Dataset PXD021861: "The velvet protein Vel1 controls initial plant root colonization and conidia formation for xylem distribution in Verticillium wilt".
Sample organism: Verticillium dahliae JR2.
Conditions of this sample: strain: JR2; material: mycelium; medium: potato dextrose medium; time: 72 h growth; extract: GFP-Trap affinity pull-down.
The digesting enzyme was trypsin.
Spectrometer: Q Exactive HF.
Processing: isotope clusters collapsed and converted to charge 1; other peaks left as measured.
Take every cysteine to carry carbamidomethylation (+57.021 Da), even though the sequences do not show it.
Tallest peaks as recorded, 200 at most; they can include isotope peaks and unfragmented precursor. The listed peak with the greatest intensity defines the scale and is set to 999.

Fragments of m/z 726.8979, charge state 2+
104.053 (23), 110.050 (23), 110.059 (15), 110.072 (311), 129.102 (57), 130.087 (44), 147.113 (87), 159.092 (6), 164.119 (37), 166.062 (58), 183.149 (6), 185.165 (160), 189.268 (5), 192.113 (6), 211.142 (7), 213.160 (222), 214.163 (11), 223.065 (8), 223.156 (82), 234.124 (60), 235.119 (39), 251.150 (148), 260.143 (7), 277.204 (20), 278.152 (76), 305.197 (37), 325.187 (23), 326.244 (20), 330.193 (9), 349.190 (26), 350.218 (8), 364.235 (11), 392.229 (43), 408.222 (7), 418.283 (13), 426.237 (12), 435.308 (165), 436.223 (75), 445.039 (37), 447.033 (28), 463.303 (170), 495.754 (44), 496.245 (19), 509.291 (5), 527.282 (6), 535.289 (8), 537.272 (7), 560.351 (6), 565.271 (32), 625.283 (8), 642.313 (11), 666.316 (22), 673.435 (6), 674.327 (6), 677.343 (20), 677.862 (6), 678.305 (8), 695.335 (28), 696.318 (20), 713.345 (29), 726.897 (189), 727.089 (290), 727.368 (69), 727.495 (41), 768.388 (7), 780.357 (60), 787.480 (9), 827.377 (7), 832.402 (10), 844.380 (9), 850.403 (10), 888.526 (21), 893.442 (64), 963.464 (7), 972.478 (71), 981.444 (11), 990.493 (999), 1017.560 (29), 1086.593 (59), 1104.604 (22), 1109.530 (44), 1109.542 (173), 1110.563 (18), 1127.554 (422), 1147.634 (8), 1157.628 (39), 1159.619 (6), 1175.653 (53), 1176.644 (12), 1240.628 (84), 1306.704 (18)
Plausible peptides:
- VIIHPLNTESAMK [high, 99%]
PTMs: none
Formula: C64H109N17O19S
Calculated mass: 1451.7806 Da
Order not fixed by the main ion series: V1-I2
Assigned peaks:
104.053	imm. M
110.072	imm. H
129.102	y1-H2O
130.087	y1-NH3
147.113	y1
183.149	internal PL-CO
185.165	a2
211.142	internal PL
213.160	b2
214.163	b2 13C
223.156	internal IH-CO
235.119	internal HP
251.150	internal IH
260.143	y2-H2O
278.152	y2
325.187	internal PLN
326.244	b3
349.190	y3
364.235	internal IIH
426.237	internal PLNT
435.308	a4
436.223	y4
463.303	b4
495.754	y9^2
509.291	b9^2
560.351	b5
565.271	y5
642.313	internal PLNTES
666.316	y6
673.435	b6
726.897	precursor^2
780.357	y7
787.480	b7
888.526	b8
893.442	y8
972.478	y9-H2O
990.493	y9
1017.560	b9
1086.593	b10-H2O
1104.604	b10
1109.542	y10-H2O
1127.554	y10
1157.628	b11-H2O
1175.653	b11
1240.628	y11